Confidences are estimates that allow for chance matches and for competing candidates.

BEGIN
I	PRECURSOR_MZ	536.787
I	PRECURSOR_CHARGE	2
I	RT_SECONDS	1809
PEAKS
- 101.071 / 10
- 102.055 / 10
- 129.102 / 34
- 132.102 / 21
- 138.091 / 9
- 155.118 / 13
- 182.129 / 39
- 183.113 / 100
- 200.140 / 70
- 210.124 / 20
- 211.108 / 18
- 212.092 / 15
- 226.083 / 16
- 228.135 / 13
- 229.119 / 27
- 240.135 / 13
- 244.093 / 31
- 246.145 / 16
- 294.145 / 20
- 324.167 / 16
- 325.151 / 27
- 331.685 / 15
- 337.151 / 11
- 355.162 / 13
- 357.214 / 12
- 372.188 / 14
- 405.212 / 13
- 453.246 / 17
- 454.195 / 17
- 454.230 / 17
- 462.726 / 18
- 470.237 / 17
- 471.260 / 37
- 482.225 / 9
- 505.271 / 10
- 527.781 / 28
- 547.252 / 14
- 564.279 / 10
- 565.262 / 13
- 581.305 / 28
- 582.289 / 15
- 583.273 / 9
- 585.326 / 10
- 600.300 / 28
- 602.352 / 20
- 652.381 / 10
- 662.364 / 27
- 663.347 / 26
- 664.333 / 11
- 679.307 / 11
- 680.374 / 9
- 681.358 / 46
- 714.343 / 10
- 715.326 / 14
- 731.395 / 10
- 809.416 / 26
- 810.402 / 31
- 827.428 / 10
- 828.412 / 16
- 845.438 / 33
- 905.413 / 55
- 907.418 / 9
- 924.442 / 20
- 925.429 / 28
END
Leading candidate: QVNEKVENL (0.99)
Chemical formula: C45H77N13O17
Taxon: Homo sapiens
Peaks accounted for: [(101.071, "a1"), (102.055, "imm E"), (132.102, "y1"), (200.140, "a2"), (210.124, "b2-H2O"), (211.108, "b2-NH3"), (226.083, "int. NE-H2O"), (228.135, "b2"), (229.119, "y2-NH3"), (244.093, "int. NE"), (246.145, "y2"), (324.167, "b3-H2O"), (325.151, "b3-NH3"), (357.214, "int. EKV"), (372.188, "int. NEK"), (405.212, "b7-H2O 2+"), (454.195, "b4-NH3"), (462.726, "b8-NH3 2+"), (471.260, "int. VNEK"), (527.781, "prec-H2O 2+"), (581.305, "b5-H2O"), (582.289, "b5-NH3"), (585.326, "y5-NH3"), (602.352, "y5"), (680.374, "b6-H2O"), (681.358, "b6-NH3"), (731.395, "y6"), (809.416, "b7-H2O"), (810.402, "b7-NH3"), (827.428, "b7"), (828.412, "y7-NH3"), (845.438, "y7"), (924.442, "b8-NH3")]

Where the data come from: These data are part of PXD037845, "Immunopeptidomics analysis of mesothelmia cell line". Source organism: Homo sapiens. There was no protease digestion in this experiment. Which instrument? Orbitrap Fusion.